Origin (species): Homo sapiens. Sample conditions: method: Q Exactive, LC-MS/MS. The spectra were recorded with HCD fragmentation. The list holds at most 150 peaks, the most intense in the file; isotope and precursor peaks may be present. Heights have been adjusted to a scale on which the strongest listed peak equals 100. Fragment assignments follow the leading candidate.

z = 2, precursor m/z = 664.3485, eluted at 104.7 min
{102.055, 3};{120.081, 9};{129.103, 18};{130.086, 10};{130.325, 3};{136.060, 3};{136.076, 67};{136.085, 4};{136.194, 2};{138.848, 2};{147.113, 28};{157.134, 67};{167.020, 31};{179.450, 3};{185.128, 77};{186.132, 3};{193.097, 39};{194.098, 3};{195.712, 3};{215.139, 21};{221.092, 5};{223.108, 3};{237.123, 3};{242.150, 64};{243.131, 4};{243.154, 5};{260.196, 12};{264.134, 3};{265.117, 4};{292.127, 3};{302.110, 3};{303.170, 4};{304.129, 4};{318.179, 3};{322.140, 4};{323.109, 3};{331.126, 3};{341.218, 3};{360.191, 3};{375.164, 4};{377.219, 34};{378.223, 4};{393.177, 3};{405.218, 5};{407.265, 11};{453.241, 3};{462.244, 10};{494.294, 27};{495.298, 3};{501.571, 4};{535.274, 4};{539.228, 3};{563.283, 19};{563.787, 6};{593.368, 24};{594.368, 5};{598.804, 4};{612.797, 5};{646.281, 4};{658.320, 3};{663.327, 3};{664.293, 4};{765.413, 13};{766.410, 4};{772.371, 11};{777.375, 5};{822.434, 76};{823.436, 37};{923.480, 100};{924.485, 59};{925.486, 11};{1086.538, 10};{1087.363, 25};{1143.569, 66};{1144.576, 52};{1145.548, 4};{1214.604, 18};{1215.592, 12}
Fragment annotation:
| m/z | ion |
|---|---|
| 147.113 | y1 |
| 260.196 | y2 |
| 407.265 | y3 |
| 494.294 | y4 |
| 593.368 | y5 |
| 765.413 | y7 |
| 822.434 | y8 |
| 923.480 | y9 |
| 462.244 | y9++ |
| 1086.538 | y10 |
| 1143.569 | y11 |
| 1214.604 | y12 |
| 185.128 | b2 |
| 242.150 | b3 |
| 563.283 | b6 |
| 129.103 | y1-H2O |
| 130.086 | y1-NH3 |
| 453.241 | y9-H2O++ |
| 598.804 | y12-H2O++ |
| 157.134 | a2 |
| 193.097 | int. GY-CO |
| 221.092 | int. GY |
| 237.123 | int. YT-CO |
| 265.117 | int. YT |
| 292.127 | int. AGY |
| 304.129 | int. GYT-H2O |
| 322.140 | int. GYT |
| 331.126 | int. TGGD |
| 393.177 | int. AGYT |
| 120.081 | imm(F) |
| 136.076 | imm(Y) |
| 186.132 | b2 isotope |
| 243.154 | b3 isotope |
| 495.298 | y4 isotope |
| 594.368 | y5 isotope |
| 766.410 | y7 isotope |
| 823.436 | y8 isotope |
| 924.485 | y9 isotope |
| 925.486 | y9 2nd isotope |
| 1144.576 | y11 isotope |
Candidate sequences:
#1 LAGYTGGDVSFIK - 99%
Mods: none; Chemical formula: C61H94N14O19; Monoisotopic mass: 1326.6820 Da; Error: +0.4 ppm; Share of listed intensity explained: 80%; Bond coverage: 11 of 12; Protein: Sorting and assembly machinery component 50 homolog (SAMM50, Q9Y512); Position in protein: 285-297; Precursor neutral mass: 1326.682 Da